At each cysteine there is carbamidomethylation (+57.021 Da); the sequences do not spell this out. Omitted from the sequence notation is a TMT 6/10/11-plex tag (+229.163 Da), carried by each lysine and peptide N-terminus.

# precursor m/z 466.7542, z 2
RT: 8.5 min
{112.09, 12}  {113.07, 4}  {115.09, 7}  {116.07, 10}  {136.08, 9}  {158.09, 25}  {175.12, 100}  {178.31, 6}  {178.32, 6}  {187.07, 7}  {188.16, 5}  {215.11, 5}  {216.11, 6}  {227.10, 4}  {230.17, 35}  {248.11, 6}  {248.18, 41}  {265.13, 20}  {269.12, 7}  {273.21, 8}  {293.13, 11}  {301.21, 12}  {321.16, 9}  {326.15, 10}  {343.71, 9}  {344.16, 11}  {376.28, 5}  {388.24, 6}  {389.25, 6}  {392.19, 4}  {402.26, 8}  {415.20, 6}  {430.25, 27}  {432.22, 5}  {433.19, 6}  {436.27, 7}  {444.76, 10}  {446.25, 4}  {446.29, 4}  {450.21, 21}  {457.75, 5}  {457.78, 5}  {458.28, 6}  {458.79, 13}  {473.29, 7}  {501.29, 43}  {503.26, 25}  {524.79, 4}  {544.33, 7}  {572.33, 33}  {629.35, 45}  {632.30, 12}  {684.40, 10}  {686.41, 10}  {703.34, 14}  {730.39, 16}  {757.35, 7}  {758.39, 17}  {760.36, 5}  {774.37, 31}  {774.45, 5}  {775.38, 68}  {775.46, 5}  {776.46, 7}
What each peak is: y1 +R 175.12, y4 +AGE 432.22, y5 +A 503.26, y6 +E 632.30, b1 +A 301.21, b2 +E 430.25, b3 +A 501.29, b4 +A 572.33, b5 +G 629.35, b6 +E 758.39, y1-NH3 158.09, y3-NH3 344.16, y4-NH3 415.20, a1 273.21, a2 402.26, a3 473.29, a4 544.33, a6 730.39, parent-H2O 2+ 457.75, internal-GE 187.07, imm R-NH3 112.09, whole tag 230.17
Peptide candidates:
1) AEAAGER (confidence 99%)
Molecular formula: C35[13C]4H66N11[15N]O14 | Error: +1.3 ppm | Cleavages seen: 6 of 6 | Neutral mass: 931.494 Da | Stretches of unproven order: none

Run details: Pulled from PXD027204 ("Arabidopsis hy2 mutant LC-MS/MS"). Sample: Arabidopsis thaliana. Recorded for this sample: strain: Col-4; material: seedlings; genotype: wild type; medium: half-strength Murashige and Skoog, 1% sucrose, agar; fraction: 5. Proteins were digested with trypsin. Spectra from Orbitrap Fusion Lumos, fragmentation method HCD.